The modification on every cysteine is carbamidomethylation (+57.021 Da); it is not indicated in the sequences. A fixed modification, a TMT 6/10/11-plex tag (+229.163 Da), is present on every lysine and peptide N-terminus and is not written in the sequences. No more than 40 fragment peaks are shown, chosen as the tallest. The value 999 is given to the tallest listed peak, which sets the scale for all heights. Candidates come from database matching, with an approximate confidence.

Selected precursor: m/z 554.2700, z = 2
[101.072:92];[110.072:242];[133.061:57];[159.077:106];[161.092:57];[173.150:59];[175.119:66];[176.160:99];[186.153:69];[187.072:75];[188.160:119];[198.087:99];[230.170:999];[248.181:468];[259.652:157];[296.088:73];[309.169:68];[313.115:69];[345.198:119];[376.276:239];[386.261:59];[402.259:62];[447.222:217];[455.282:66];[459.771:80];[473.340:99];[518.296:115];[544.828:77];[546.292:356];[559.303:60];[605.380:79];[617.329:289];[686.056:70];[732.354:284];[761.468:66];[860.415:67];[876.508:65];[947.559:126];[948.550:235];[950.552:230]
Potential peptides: {"GCVADQSAA": "confident, 99%"}
Mods: only the fixed ones
Precursor mass error: +2.3 ppm
Source protein: Albumin (ALB, P49064)
Position in protein: 76-84
Specificity: one end was not made by the enzyme
What each peak is: 101.07 immonium Q | 161.09 y2 | 230.17 intact tag | 447.22 b2 | 518.30 a3 | 546.29 b3 | 617.33 b4 | 732.35 b5 | 860.42 b6

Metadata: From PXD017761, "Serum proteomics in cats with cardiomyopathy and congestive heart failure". Biological source: Felis catus. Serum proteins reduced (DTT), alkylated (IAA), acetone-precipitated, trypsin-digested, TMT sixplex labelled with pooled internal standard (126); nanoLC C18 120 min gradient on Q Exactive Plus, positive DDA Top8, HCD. Experimental condition: material: serum. The protein sample was treated with trypsin for digestion.